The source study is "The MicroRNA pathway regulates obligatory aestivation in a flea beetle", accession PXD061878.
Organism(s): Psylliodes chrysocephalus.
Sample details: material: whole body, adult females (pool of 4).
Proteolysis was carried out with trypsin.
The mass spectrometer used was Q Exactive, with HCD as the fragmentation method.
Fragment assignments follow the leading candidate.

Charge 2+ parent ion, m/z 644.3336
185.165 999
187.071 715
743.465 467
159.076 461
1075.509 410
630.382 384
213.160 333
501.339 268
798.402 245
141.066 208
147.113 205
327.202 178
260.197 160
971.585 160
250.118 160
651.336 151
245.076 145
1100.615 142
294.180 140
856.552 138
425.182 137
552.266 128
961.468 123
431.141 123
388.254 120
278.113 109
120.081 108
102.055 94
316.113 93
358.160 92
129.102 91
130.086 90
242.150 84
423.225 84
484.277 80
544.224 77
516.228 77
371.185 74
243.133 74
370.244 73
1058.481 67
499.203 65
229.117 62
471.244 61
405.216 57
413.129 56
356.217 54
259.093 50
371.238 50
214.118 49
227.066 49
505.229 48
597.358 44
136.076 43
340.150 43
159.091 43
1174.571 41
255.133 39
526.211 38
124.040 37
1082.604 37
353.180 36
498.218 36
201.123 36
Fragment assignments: {"185.17": "a2", "1075.51": "y8", "213.16": "b2", "798.40": "y6", "147.11": "y1", "327.20": "b3", "651.34": "y5", "294.18": "y2", "425.18": "int NYF", "552.27": "y4", "961.47": "y7", "120.08": "imm F", "102.06": "imm E", "358.16": "int VEE", "129.10": "y1-H2O", "130.09": "y1-NH3", "423.23": "y3", "1058.48": "y8-NH3", "405.22": "y3-H2O", "505.23": "int FVEE", "136.08": "imm Y", "340.15": "int VEE-H2O", "1174.57": "y9"}
Rank 1: LVNYFVEEFK 99%
Matched intensity: 43%
Cleavages seen: 9 of 9
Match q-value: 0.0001
Species: Psylliodes chrysocephalus
Measured neutral mass: 1286.653 Da
Likely co-fragmented peptide: GEEDLLELQIK (2+), giving b2 187.07, y2 260.20, b3 316.11, y3 388.25, b4 431.14, y4 501.34, b5 544.22, y5 630.38, y6 743.47, y7 856.55, y9 1100.62